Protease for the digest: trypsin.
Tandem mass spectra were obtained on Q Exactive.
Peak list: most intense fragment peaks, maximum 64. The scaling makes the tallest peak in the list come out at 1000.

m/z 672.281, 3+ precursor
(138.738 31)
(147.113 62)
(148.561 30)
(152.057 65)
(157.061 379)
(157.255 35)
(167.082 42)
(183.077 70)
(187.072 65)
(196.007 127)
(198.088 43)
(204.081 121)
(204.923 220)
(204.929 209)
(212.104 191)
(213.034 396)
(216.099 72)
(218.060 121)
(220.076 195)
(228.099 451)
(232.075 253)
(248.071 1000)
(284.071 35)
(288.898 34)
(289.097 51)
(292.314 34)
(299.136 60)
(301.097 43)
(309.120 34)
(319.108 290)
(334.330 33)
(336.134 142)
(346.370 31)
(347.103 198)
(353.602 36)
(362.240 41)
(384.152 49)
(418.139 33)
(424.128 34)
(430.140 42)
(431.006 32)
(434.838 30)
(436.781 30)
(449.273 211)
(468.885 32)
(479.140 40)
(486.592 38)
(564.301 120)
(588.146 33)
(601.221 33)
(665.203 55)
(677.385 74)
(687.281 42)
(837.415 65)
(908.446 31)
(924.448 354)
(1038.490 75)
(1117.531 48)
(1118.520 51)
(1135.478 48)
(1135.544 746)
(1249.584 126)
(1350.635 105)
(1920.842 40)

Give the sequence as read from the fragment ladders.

The precursor is at m/z 672.281, its charge is 3+, and its neutral mass is 2013.821 Da.

Take water plus a proton (19.018) as the start and read the y series from the C-terminus:
y1 147.113: +128.095 = K
y3 362.240: +215.127 = a gap that may be K + S (this step gives no order)
y4 449.273: +87.033 = S
y5 564.301: +115.028 = D
y6 677.385: +113.084 = L/I
y7 837.415: +160.030 = C(+57.02)
y8 924.448: +87.033 = S
y9 1038.490: +114.042 = N
y10 1135.544: +97.054 = P
y11 1249.584: +114.040 = N
y12 1350.635: +101.051 = T
Gap from the last y ion to MH+: 664.19 = an open gap

Beginning at a proton (1.007), read the b ions from the N-terminus:
b2 248.071: +247.064 = a gap that may be C(+57.02) + S (this step gives no order)
b3 319.108: +71.037 = A
b4 479.140: +160.032 = C(+57.02)
b(n) 665.203: +186.063 = a gap that may be W, or A + D, or E + G (this step gives no order)

So far the sequence reads [gap 247.064]AC(cam)[gap 186.063]TNPNSC(cam)LDS[gap 215.127]K, with masses in place of the unread parts. Leu and Ile weigh the same, so both are written L.

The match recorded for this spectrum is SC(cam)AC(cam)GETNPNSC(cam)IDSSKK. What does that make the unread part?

SC(cam) weighs 247.063, for the gap of 247.064.
GE weighs 186.064, for the gap of 186.063.
SK weighs 215.127, for the gap of 215.127.
Its calculated mass is 2013.819 Da, and the precursor gives 2013.821.

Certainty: firm
Labelled peaks: 147.11 [y1]; 187.07 [internal-GE]; 198.09 [internal-TN-H2O]; 204.08 [internal-C(cam)A-CO]; 212.10 [internal-NP]; 216.10 [internal-TN]; 218.06 [internal-C(cam)G]; 220.08 [a2]; 232.08 [internal-C(cam)A]; 248.07 [b2]; 289.10 [internal-AC(cam)G]; 299.14 [internal-PNS]; 301.10 [b3-H2O]; 319.11 [b3]; 347.10 [internal-C(cam)GE]; 362.24 [y3]; 418.14 [internal-AC(cam)GE]; 449.27 [y4]; 479.14 [b4]; 564.30 [y5]; 665.20 [b6]; 677.39 [y6]; 687.28 [internal-PNSC(cam)ID]; 837.42 [y7]; 924.45 [y8]; 1038.49 [y9]; 1117.53 [y10-H2O]; 1118.52 [y10-NH3]; 1135.54 [y10]; 1249.58 [y11]; 1350.64 [y12]